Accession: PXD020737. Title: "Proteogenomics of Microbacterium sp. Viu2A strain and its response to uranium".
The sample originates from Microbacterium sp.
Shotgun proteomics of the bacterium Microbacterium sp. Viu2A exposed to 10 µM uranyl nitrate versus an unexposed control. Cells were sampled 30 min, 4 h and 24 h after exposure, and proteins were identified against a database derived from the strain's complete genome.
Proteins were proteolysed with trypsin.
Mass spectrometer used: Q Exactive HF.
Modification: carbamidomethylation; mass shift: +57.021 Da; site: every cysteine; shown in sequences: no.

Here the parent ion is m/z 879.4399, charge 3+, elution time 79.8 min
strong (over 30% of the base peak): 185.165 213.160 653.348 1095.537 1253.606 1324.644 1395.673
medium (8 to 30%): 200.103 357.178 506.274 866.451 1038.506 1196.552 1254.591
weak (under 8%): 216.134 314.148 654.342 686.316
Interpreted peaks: 185.165 -> a(2); 200.103 -> internal AQ; 213.160 -> b(2); 216.134 -> internal SK; 314.148 -> internal AQN; 357.178 -> internal NEL; 506.274 -> y(4); 653.348 -> y(5); 866.451 -> y(7); 1038.506 -> y(9); 1095.537 -> y(10); 1196.552 -> y(11); 1253.606 -> y(12); 1324.644 -> y(13); 1395.673 -> y(14)
Top candidate: LVAQNELEESKAAGTGGDNVFTMVR
Conf.: 0.90
Other possibilities: none
PTMs: none
Theoretical neutral mass: 2635.2912 Da
Precursor error: +2.5 ppm
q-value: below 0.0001
Residues the ladder does not order: L1-V2, A3-K11, G17-D18, N19-V20, T22-R25